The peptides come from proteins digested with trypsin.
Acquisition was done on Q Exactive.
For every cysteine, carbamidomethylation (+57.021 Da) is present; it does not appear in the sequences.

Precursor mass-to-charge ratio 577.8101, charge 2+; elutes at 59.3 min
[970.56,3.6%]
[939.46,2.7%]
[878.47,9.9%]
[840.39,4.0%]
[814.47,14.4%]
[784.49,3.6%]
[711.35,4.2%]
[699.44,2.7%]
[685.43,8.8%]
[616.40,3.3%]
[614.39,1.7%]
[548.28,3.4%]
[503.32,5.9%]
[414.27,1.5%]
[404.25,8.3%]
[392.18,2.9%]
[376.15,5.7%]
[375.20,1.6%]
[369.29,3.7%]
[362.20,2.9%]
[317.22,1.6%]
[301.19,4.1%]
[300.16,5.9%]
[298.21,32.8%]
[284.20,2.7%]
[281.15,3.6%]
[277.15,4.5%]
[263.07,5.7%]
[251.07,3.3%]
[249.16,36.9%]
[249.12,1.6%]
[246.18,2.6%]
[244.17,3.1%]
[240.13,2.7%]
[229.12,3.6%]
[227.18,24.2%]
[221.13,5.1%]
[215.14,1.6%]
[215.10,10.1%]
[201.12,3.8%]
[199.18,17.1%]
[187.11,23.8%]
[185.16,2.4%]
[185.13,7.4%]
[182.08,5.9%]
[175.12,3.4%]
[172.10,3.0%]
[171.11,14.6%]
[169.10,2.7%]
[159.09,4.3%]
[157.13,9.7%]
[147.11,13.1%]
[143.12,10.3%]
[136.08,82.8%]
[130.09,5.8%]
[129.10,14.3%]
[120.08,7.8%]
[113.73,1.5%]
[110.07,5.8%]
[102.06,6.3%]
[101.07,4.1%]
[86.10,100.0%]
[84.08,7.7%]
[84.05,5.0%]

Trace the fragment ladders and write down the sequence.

Precursor m/z 577.8101, charge 2+, neutral mass 1153.606 Da.

y ions read from the C-terminal end; the starting point is water plus a proton (19.018):
y1 147.11: +128.09 = K
y2 246.18: +99.07 = V
y3 317.22: +71.04 = A
y4 404.25: +87.03 = S
y5 503.32: +99.07 = V
y6 616.40: +113.08 = L/I
y8 878.47: +262.07 = perhaps D + M(+15.99), or M + M (order unknown)
Delta (MH+ - last y): 276.14 = perhaps L/I + Y (order unknown)

b ladder from the N-terminus, baseline proton = 1.007:
b2 277.15: +276.14 = perhaps L/I + Y (order unknown)
b3 392.18: +115.03 = D

Across the two ladders, b 392.18 to the complement of y 616.40: 147.04 = M(+15.99)

These steps get as far as [276.14]DM[+15.9949]LVSAVK, leaving the gaps open. Any L could be I.

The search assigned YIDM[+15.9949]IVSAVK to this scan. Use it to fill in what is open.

276.14: YI, 276.147 by calculation
The peptide's calculated mass is 1153.605 Da.

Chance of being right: 99%
Explained peaks:
imm. L/I 86.10
imm. Y 136.08
a2+ 249.16
int. VS 187.11
int. AV 171.11
y8-CH4SO+ 814.47
y1-H2O+ 129.10
y1+ 147.11
int. AV-CO 143.12
y8+ 878.47
y4+ 404.25
imm. K-NH3 84.08
y5+ 503.32
y1-NH3+ 130.09
int. DM[+15.9949] 263.07
int. IDM[+15.9949] 376.15
b2+ 277.15
int. ID-CO 201.12
int. ID 229.12
y6+ 616.40
b3+ 392.18
y7-CH4SO+ 699.44
int. VS-H2O 169.10
y2+ 246.18
y3+ 317.22